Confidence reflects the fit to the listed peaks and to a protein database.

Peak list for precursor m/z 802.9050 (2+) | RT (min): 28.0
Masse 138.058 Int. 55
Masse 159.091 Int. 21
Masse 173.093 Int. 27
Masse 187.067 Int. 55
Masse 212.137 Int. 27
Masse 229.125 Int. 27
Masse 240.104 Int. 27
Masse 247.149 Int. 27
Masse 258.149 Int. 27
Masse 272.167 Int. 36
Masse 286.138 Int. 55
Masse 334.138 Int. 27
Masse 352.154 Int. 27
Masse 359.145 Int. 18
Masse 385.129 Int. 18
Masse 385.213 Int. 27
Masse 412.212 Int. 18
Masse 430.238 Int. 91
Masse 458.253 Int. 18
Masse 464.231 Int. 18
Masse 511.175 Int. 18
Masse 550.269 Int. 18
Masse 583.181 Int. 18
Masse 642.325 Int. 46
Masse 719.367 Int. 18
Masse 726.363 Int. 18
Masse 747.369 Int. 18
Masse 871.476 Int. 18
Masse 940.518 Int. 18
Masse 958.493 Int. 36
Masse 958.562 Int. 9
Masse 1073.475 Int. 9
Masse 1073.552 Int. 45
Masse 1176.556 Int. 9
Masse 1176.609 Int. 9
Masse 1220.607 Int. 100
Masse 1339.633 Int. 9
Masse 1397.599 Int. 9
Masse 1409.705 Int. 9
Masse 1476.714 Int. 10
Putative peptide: GEVVFDSTKPDGTPR
Assignment confidence: 0.99
Monoisotopic mass: 1603.7842 Da; Explained intensity: 53%; Backbone bonds with an ion: 9 of 14; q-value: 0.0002
Identified fragments:
Masse 138.058 Int. 55 ?
Masse 159.091 Int. 21 ?
Masse 173.093 Int. 27 ?
Masse 187.067 Int. 55 b2
Masse 212.137 Int. 27 ?
Masse 229.125 Int. 27 ?
Masse 240.104 Int. 27 ?
Masse 247.149 Int. 27 int. VF
Masse 258.149 Int. 27 a3
Masse 272.167 Int. 36 y2
Masse 286.138 Int. 55 b3
Masse 334.138 Int. 27 ?
Masse 352.154 Int. 27 ?
Masse 359.145 Int. 18 ?
Masse 385.129 Int. 18 ?
Masse 385.213 Int. 27 b4
Masse 412.212 Int. 18 ?
Masse 430.238 Int. 91 y4
Masse 458.253 Int. 18 ?
Masse 464.231 Int. 18 ?
Masse 511.175 Int. 18 ?
Masse 550.269 Int. 18 ?
Masse 583.181 Int. 18 ?
Masse 642.325 Int. 46 y6
Masse 719.367 Int. 18 ?
Masse 726.363 Int. 18 ?
Masse 747.369 Int. 18 ?
Masse 871.476 Int. 18 y8
Masse 940.518 Int. 18 y9-H2O
Masse 958.493 Int. 36 y9
Masse 958.562 Int. 9 ?
Masse 1073.475 Int. 9 ?
Masse 1073.552 Int. 45 y10
Masse 1176.556 Int. 9 ?
Masse 1176.609 Int. 9 ?
Masse 1220.607 Int. 100 y11
Masse 1339.633 Int. 9 ?
Masse 1397.599 Int. 9 ?
Masse 1409.705 Int. 9 ?
Masse 1476.714 Int. 10 ?

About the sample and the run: Proteins were cut into peptides with trypsin.